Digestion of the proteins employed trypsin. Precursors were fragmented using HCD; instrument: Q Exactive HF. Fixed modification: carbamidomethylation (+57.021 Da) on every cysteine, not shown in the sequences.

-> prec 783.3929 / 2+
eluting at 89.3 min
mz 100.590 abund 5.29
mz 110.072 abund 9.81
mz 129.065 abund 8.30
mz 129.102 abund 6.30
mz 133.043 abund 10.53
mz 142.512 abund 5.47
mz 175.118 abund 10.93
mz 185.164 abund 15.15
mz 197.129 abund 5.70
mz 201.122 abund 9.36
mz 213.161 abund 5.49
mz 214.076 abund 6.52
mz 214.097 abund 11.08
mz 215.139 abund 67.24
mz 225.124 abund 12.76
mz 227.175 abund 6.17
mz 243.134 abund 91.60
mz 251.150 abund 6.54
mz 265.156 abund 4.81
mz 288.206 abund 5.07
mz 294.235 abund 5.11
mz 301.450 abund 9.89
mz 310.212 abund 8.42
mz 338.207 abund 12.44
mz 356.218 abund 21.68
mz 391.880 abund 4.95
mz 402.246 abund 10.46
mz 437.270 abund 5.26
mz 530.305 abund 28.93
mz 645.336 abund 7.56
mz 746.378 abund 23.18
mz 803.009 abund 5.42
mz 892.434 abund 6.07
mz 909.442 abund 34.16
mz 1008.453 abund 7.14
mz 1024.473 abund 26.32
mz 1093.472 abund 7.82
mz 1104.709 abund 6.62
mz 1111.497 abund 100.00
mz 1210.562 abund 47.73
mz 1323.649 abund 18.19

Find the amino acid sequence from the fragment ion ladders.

The precursor appears at m/z 783.3929 with charge 2+; its neutral mass is 1564.771 Da.

We read the y series from the C-terminus, starting from water plus a proton (19.018):
y1 175.118: +156.100 = R
y2 288.206: +113.088 = L/I
y3 402.246: +114.040 = N
y4 530.305: +128.059 = Q
y5 645.336: +115.031 = D
y6 746.378: +101.042 = T
y7 909.442: +163.064 = Y
y8 1024.473: +115.031 = D
y9 1111.497: +87.024 = S
y10 1210.562: +99.065 = V
y11 1323.649: +113.087 = L/I
Delta mass, final y ion to intact peptide (MH+): 242.13 = a mass that would fit E + L/I, or K + N

b ions in order from the N-terminus, measured from a proton (1.007):
b2 243.134: +242.127 = a mass that would fit E + L/I, or K + N
b3 356.218: +113.084 = L/I

The steps fix (242.127 Da)LVSDYTDQNLR, where a mass stands for residues that they leave open. L = Leu or Ile.

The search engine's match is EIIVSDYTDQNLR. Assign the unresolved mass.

Gap 242.127 -> EI (242.127)
Its calculated mass is 1564.773 Da, and the precursor gives 1564.771.

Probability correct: 99%
Assigned peaks:
1111.497	y9
243.134	b2
215.139	a2
1210.562	y10
909.442	y7
530.305	y4
1024.473	y8
746.378	y6
356.218	b3
1323.649	y11
185.164	int IV-28
225.124	b2-18
338.207	b3-18
175.118	y1
402.246	y3
1093.472	y9-18
645.336	y5
227.175	int II
213.161	int IV
437.270	b4-18
288.206	y2